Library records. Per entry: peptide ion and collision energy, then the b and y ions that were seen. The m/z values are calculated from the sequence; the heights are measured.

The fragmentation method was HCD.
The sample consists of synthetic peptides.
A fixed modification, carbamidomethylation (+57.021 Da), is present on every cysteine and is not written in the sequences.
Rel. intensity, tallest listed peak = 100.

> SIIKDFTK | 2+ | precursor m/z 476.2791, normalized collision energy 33
1. 147.1128: 38 (y1)
2. 201.1234: 43 (b2)
3. 248.1605: 23 (y2)
4. 314.2074: 3 (b3)
5. 319.6790: 2 (y5²⁺)
6. 376.2211: 22 (y6²⁺)
7. 395.2289: 25 (y3)
8. 432.7631: 6 (y7²⁺)
9. 442.3024: 2 (b4)
10. 510.2558: 44 (y4)
11. 557.3293: 10 (b5)
12. 638.3508: 63 (y5)
13. 704.3978: 5 (b6)
14. 751.4349: 100 (y6)
15. 805.4454: 3 (b7)
16. 864.5189: 2 (y7)

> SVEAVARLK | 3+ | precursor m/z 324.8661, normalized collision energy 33
1. 147.1128: 60 (y1)
2. 187.1077: 10 (b2)
3. 260.1969: 20 (y2)
4. 416.2980: 16 (y3)
5. 487.3351: 100 (y4)
6. 586.4035: 48 (y5)
7. 657.4406: 28 (y6)
8. 786.4832: 8 (y7)

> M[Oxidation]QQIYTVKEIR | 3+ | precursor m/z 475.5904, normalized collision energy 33
1. 175.1190: 54 (y1)
2. 273.1739: 19 (y4²⁺)
3. 276.1013: 19 (b2)
4. 288.2030: 71 (y2)
5. 322.7081: 15 (y5²⁺)
6. 373.2320: 39 (y6²⁺)
7. 404.1598: 17 (b3)
8. 417.2456: 50 (y3)
9. 454.7636: 65 (y7²⁺)
10. 511.3057: 36 (y8²⁺)
11. 517.2439: 15 (b4)
12. 545.3406: 100 (y4)
13. 569.2841: 3 (b9²⁺)
14. 575.3350: 15 (y9²⁺)
15. 639.3643: 3 (y10²⁺)
16. 644.4090: 39 (y5)
17. 745.4567: 56 (y6)
18. 908.5200: 43 (y7)
19. 1021.6041: 8 (y8)

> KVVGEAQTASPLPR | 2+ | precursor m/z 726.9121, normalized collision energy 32
1. 175.1190: 12 (y1)
2. 228.1707: 12 (b2)
3. 272.1717: 12 (y2)
4. 327.2391: 17 (b3)
5. 384.2605: 3 (b4)
6. 482.3085: 16 (y4)
7. 513.3031: 11 (b5)
8. 569.3406: 18 (y5)
9. 584.3402: 6 (b6)
10. 613.3304: 3 (y12²⁺)
11. 640.3777: 21 (y6)
12. 712.3988: 7 (b7)
13. 741.4254: 33 (y7)
14. 869.4839: 33 (y8)
15. 940.5211: 50 (y9)
16. 971.5156: 4 (b10)
17. 1069.5636: 15 (y10)
18. 1126.5851: 83 (y11)
19. 1181.6525: 7 (b12)
20. 1225.6536: 100 (y12)
21. 1324.7219: 23 (y13)

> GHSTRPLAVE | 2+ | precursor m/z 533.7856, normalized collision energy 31
1. 148.0604: 61 (y1)
2. 195.0876: 95 (b2)
3. 247.1288: 22 (y2)
4. 282.1197: 12 (b3)
5. 375.2063: 13 (b7²⁺)
6. 410.7249: 56 (b8²⁺)
7. 460.2591: 58 (b9²⁺)
8. 505.2749: 21 (y9²⁺)
9. 528.3028: 9 (y5)
10. 539.2685: 8 (b5)
11. 684.4039: 4 (y6)
12. 749.4053: 8 (b7)
13. 785.4516: 29 (y7)
14. 820.4424: 38 (b8)
15. 872.4836: 100 (y8)
16. 919.5108: 17 (b9)

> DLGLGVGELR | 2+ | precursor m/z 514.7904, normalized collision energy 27
1. 175.1190: 2 (y1)
2. 229.1183: 25 (b2)
3. 286.1397: 53 (b3)
4. 288.2030: 3 (y2)
5. 372.2242: 3 (y7²⁺)
6. 399.2238: 7 (b4)
7. 400.7349: 2 (y8²⁺)
8. 417.2456: 2 (y3)
9. 456.2453: 6 (b5)
10. 474.2671: 37 (y4)
11. 555.3137: 3 (b6)
12. 573.3355: 14 (y5)
13. 630.3569: 100 (y6)
14. 743.4410: 12 (y7)
15. 800.4625: 62 (y8)

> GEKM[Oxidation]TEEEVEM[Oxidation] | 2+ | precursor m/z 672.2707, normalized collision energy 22
1. 166.0532: 100 (y1)
2. 187.0713: 3 (b2)
3. 295.0958: 92 (y2)
4. 315.1663: 5 (b3)
5. 394.1642: 30 (y3)
6. 462.2017: 6 (b4)
7. 475.6922: 5 (b8²⁺)
8. 523.2068: 16 (y4)
9. 525.2264: 9 (b9²⁺)
10. 563.2494: 10 (b5)
11. 579.2386: 5 (y9²⁺)
12. 589.7477: 17 (b10²⁺)
13. 652.2495: 15 (y5)
14. 692.2920: 19 (b6)
15. 781.2921: 5 (y6)
16. 821.3345: 18 (b7)
17. 882.3397: 4 (y7)
18. 950.3771: 23 (b8)
19. 1029.3751: 3 (y8)
20. 1049.4456: 61 (b9)
21. 1157.4701: 3 (y9)
22. 1178.4882: 44 (b10)

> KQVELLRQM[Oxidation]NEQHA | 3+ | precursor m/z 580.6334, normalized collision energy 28
1. 227.1139: 50 (y2)
2. 257.1608: 10 (b2)
3. 355.1725: 9 (y3)
4. 356.2292: 10 (b3)
5. 434.2742: 3 (b7²⁺)
6. 485.2718: 3 (b4)
7. 515.2302: 7 (y8²⁺)
8. 571.7722: 14 (y9²⁺)
9. 598.2579: 3 (y5)
10. 598.3559: 3 (b5)
11. 628.3142: 16 (y10²⁺)
12. 692.8355: 34 (y11²⁺)
13. 742.3698: 100 (y12²⁺)
14. 757.3932: 50 (b12²⁺)
15. 806.3990: 90 (y13²⁺)

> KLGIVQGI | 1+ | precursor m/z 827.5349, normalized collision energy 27
1. 299.2078: 6 (b3)
2. 317.1819: 20 (y3)
3. 412.2918: 56 (b4)
4. 416.2504: 16 (y4)
5. 511.3603: 100 (b5)
6. 586.3559: 12 (y6)
7. 639.4188: 77 (b6)
8. 696.4403: 24 (b7)
9. 699.4399: 12 (y7)

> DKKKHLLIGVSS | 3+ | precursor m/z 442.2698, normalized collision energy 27
1. 106.0499: 34 (y1)
2. 193.0819: 33 (y2)
3. 244.1292: 3 (b2)
4. 375.7347: 1 (b6²⁺)
5. 432.2767: 4 (b7²⁺)
6. 488.8188: 9 (b8²⁺)
7. 517.3295: 23 (b9²⁺)
8. 566.8637: 100 (b10²⁺)
9. 610.3797: 43 (b11²⁺)
10. 863.5461: 2 (b7)
11. 976.6302: 3 (b8)

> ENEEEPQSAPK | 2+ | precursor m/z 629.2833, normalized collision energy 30
1. 147.1128: 7 (y1)
2. 244.0928: 13 (b2)
3. 244.1656: 34 (y2)
4. 314.1767: 6 (y6²⁺)
5. 315.2027: 8 (y3)
6. 373.1354: 6 (b3)
7. 402.2347: 13 (y4)
8. 502.1780: 2 (b4)
9. 530.2933: 2 (y5)
10. 564.7620: 2 (y10²⁺)
11. 627.3461: 100 (y6)
12. 631.2206: 1 (b5)
13. 756.3887: 27 (y7)
14. 885.4312: 27 (y8)
15. 1014.4738: 20 (y9)

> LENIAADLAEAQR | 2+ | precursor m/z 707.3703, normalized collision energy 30
1. 243.1339: 33 (b2)
2. 357.1768: 70 (b3)
3. 374.2146: 7 (y3)
4. 470.2609: 10 (b4)
5. 541.2980: 4 (b5)
6. 574.2944: 26 (y5)
7. 727.3621: 2 (b7)
8. 840.4462: 2 (b8)
9. 873.4424: 54 (y8)
10. 944.4796: 100 (y9)
11. 1057.5636: 13 (y10)
12. 1171.6066: 21 (y11)
13. 1300.6492: 2 (y12)